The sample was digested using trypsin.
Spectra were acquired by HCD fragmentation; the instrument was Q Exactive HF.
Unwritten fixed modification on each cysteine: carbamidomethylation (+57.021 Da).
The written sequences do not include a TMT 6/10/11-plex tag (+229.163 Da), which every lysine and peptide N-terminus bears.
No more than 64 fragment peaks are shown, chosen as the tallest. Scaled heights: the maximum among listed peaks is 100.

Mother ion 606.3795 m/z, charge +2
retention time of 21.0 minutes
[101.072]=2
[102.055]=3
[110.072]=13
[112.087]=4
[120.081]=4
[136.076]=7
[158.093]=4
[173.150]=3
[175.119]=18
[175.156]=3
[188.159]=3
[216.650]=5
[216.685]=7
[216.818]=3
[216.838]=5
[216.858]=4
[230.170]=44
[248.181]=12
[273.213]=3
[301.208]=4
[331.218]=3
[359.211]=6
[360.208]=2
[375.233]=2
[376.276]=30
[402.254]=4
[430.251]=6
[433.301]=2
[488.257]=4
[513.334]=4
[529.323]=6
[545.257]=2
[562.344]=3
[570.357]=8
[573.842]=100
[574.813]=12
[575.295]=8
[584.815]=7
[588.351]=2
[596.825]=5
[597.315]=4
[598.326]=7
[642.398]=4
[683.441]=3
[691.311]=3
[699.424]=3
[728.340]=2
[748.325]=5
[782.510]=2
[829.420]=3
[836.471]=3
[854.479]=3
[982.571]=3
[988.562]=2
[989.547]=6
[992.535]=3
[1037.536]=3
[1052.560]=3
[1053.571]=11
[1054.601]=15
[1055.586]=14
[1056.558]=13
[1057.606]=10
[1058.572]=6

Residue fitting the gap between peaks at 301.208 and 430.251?
A gap of 129.043 fits glutamate (E), residue mass 129.043.

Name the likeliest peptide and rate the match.
AEVLGHK
Confidence: 99%

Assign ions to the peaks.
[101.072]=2 [?]
[102.055]=3 [imm E]
[110.072]=13 [imm H]
[112.087]=4 [?]
[120.081]=4 [?]
[136.076]=7 [?]
[158.093]=4 [?]
[173.150]=3 [?]
[175.119]=18 [?]
[175.156]=3 [?]
[188.159]=3 [?]
[216.650]=5 [?]
[216.685]=7 [?]
[216.818]=3 [?]
[216.838]=5 [?]
[216.858]=4 [?]
[230.170]=44 [intact tag]
[248.181]=12 [?]
[273.213]=3 [a1]
[301.208]=4 [b1]
[331.218]=3 [?]
[359.211]=6 [?]
[360.208]=2 [?]
[375.233]=2 [?]
[376.276]=30 [y1]
[402.254]=4 [a2]
[430.251]=6 [b2]
[433.301]=2 [?]
[488.257]=4 [?]
[513.334]=4 [y2]
[529.323]=6 [b3]
[545.257]=2 [?]
[562.344]=3 [?]
[570.357]=8 [y3]
[573.842]=100 [?]
[574.813]=12 [?]
[575.295]=8 [?]
[584.815]=7 [?]
[588.351]=2 [?]
[596.825]=5 [?]
[597.315]=4 [?]
[598.326]=7 [?]
[642.398]=4 [b4]
[683.441]=3 [y4]
[691.311]=3 [?]
[699.424]=3 [b5]
[728.340]=2 [?]
[748.325]=5 [?]
[782.510]=2 [y5]
[829.420]=3 [?]
[836.471]=3 [?]
[854.479]=3 [?]
[982.571]=3 [?]
[988.562]=2 [?]
[989.547]=6 [?]
[992.535]=3 [?]
[1037.536]=3 [?]
[1052.560]=3 [?]
[1053.571]=11 [?]
[1054.601]=15 [?]
[1055.586]=14 [?]
[1056.558]=13 [?]
[1057.606]=10 [?]
[1058.572]=6 [?]

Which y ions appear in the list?
y1, y2, y3, y4 and y5.